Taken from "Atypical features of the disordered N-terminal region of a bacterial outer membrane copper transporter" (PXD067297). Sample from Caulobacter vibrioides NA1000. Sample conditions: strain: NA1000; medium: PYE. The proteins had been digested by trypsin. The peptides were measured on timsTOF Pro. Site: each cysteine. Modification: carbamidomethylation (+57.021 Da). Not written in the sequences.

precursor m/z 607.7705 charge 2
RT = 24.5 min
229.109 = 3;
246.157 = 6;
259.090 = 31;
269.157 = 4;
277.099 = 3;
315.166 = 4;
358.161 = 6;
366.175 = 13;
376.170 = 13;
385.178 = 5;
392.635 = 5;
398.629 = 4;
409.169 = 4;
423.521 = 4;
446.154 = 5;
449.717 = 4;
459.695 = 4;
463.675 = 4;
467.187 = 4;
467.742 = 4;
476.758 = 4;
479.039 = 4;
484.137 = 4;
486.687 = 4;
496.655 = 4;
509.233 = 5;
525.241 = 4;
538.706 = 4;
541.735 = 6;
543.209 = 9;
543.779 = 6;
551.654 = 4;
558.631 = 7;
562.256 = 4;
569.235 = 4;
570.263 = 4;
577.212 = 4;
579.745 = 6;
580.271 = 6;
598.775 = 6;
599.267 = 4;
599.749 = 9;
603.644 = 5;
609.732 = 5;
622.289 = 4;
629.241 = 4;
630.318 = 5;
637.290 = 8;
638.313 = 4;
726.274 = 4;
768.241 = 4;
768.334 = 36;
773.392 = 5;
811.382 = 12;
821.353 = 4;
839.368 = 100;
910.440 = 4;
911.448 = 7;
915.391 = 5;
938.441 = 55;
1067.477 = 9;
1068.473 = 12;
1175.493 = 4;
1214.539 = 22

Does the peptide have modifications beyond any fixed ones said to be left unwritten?
No reportable modification.

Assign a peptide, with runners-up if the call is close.
* IDHVDGMAVEE (99%)

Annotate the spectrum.
y2-H2O at 259.090, y2 at 277.099, y3-H2O at 358.161, b3 at 366.175, y3 at 376.170, int DHVD at 467.187, b10-H2O(2+) at 525.241, b5-H2O at 562.256, b5 at 580.271, b6 at 637.290, b7 at 768.334, b8-H2O at 821.353, b8 at 839.368, a9 at 910.440, b9 at 938.441, b10 at 1067.477, b10 13C at 1068.473, prec at 1214.539